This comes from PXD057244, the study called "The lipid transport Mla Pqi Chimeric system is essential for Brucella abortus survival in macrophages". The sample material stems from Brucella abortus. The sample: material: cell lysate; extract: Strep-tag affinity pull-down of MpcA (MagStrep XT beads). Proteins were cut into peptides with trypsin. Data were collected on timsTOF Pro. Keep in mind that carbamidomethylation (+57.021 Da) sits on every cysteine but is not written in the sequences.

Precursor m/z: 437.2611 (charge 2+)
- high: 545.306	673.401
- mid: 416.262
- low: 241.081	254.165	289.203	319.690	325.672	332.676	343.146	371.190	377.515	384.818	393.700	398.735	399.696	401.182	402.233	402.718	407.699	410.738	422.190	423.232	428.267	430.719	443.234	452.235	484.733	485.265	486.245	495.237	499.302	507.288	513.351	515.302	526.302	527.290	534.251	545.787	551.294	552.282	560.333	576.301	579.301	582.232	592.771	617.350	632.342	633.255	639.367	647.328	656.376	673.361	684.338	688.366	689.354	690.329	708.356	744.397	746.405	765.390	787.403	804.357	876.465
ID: SIKEQLR (leaning)
Observed mass: 872.508 Da
Peak assignments: y3 (416.26), y4 (545.31), y5 (673.40), y4-H2O (527.29), y5-NH3 (656.38), internal EQL (371.19)